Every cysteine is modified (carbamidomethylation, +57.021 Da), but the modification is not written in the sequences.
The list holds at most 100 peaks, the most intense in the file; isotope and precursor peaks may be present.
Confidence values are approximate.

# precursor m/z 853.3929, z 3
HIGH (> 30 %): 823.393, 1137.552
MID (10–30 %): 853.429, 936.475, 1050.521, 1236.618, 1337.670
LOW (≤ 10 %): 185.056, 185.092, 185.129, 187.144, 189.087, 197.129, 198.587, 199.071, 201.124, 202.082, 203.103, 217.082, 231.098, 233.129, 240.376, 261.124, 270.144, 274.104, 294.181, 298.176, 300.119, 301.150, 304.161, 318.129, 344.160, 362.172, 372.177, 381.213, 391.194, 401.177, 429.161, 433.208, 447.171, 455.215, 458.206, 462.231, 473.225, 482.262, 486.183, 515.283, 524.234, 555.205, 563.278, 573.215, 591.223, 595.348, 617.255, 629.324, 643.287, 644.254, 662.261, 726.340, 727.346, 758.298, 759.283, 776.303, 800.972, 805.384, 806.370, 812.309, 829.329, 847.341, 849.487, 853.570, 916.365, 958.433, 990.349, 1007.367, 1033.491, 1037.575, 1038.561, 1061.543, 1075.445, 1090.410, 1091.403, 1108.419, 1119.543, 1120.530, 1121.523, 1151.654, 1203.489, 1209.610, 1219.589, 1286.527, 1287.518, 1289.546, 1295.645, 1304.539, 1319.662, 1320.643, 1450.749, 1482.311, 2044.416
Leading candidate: TESEGSANACTLTVSNLPYTASER
Reliability: secure, 99%
Alternative assignments: nothing close
Modifications: only the fixed ones | Monoisotopic mass: 2557.1602 Da | Explained intensity: 85% | Bond coverage: 20 of 23 | Measured neutral mass: 2557.157 Da | Residues the ladder does not order: T1-E2, G5-S6, E23-R24
Peak labels:
ES-CO internal 189.087
ES-H2O internal 199.071
TV internal 201.124
SN internal 202.082
a2 203.103
ES internal 217.082
b2 231.098
PY-CO internal 233.129
PY internal 261.124
SEG internal 274.104
b3-H2O 300.119
VSN internal 301.150
y2 304.161
b3 318.129
PYT-H2O internal 344.160
PYT internal 362.172
y3 391.194
b4-H2O 429.161
PYTA internal 433.208
b4 447.171
y4 462.231
b5-H2O 486.183
y5 563.278
b6-H2O 573.215
b6 591.223
b7-H2O 644.254
b7 662.261
y6 726.340
y6+i 727.346
b8-H2O 758.298
b8-NH3 759.283
b8 776.303
y7-H2O 805.384
y7-NH3 806.370
y7 823.393
b9-H2O 829.329
b9 847.341
y8 936.475
b10-NH3 990.349
b10 1007.367
y9-NH3 1033.491
y9 1050.521
b11-H2O 1090.410
b11 1108.419
y10-H2O 1119.543
y10-NH3 1120.530
y10-NH3+i 1121.523
y10 1137.552
b12-H2O 1203.489
y11-NH3 1219.589
y11 1236.618
b13-H2O 1304.539
y12-H2O 1319.662
y12-NH3 1320.643
y12 1337.670
y13 1450.749

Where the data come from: The sample was sourced from Schistosoma mansoni. Protein cleavage by trypsin.